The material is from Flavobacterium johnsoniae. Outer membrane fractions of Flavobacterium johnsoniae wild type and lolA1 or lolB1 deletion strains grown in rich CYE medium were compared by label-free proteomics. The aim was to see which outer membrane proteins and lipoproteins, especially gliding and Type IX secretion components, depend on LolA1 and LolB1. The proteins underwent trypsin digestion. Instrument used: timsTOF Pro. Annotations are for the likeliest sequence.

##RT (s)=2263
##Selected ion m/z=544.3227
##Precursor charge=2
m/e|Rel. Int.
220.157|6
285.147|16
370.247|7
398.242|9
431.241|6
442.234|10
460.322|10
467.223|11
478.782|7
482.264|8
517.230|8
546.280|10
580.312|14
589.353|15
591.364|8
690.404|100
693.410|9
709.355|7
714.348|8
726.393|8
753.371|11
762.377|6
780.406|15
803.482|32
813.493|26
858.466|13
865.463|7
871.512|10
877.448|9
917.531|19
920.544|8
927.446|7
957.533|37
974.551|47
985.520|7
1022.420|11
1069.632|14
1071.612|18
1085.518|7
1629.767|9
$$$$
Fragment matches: 460.322 y4, 589.353 y5, 690.404 y6, 803.482 y7, 917.531 y8, 974.551 y9, 398.242 b4, 957.533 y9-NH3, 478.782 y9-H2O++, 482.264 b5-NH3, 370.247 a4
Proposed peptide: LGNLTESLLK (99%)
Modifications: none | Calculated monoisotopic mass: 1086.6285 Da | Share of listed intensity explained: 49% | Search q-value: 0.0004